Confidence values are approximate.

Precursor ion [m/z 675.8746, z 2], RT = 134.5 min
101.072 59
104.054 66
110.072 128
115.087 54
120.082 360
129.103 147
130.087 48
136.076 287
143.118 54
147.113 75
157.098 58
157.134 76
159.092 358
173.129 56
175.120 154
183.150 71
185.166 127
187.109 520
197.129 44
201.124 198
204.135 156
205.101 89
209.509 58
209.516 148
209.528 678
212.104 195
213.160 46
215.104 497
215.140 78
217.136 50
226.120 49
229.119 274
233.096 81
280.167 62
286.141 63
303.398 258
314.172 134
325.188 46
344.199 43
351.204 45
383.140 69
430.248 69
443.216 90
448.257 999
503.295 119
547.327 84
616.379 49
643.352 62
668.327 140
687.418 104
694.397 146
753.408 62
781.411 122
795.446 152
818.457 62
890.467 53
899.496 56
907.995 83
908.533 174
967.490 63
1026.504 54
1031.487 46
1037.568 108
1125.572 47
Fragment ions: y4 at 448.257 | a2 at 187.109 | b2 at 215.104 | immonium F at 120.082 | y8 at 908.533 | y2 at 204.135 | y7 at 795.446 | y1-H2O at 129.103 | y6 at 694.397 | b3 at 314.172 | y9 at 1037.568 | b4 at 443.216 | y5 at 547.327 | y1 at 147.113 | y4-H2O at 430.248 | y1-NH3 at 130.087 | y3 at 351.204 | int(FVP) at 344.199
Call: DVVELTFVPFGK, probability 99%
Modifications: none
Precursor mass error: +8.5 ppm
Explained intensity: 43%
Bonds covered: 10 of 11
Protein match: GILT-like protein 1 (GILT1, Q95RA9)
Location: 56-67
Taxon: Drosophila melanogaster
Precursor neutral mass: 1349.735 Da

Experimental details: The biological material was derived from Drosophila melanogaster. Proteins were proteolysed with trypsin. MS2 fragmentation method: HCD.